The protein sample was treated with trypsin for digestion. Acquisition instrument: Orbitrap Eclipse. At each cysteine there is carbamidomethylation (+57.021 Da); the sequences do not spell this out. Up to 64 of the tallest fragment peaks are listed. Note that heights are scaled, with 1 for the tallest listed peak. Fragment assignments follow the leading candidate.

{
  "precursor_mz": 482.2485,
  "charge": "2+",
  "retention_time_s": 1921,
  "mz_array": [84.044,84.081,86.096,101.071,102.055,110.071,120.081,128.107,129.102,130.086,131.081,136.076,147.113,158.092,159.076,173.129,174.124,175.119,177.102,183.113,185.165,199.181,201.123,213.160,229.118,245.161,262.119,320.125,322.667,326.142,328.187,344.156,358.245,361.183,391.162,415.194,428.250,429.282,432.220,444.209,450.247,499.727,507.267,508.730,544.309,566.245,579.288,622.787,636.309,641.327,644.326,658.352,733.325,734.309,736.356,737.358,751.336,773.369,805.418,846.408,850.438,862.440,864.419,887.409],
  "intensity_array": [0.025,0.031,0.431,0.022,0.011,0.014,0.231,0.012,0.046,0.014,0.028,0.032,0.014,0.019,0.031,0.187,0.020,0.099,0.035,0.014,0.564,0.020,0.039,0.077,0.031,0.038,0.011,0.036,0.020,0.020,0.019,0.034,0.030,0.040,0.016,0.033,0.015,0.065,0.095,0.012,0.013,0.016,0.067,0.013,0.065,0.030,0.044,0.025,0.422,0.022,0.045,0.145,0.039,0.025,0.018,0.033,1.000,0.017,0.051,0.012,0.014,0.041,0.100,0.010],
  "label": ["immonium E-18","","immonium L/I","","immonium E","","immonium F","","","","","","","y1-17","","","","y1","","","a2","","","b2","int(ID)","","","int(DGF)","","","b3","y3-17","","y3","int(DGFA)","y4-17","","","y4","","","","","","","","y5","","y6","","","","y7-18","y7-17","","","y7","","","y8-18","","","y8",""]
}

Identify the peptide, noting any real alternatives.
VIDGFAGER (prob. 0.99)
Apparently also in the isolation window: TVLDENEHGFQR/3 at m/z 482.23, with b2 201.123, y3 450.247, y4 507.267, y5 644.326, y6 773.369, y7 887.409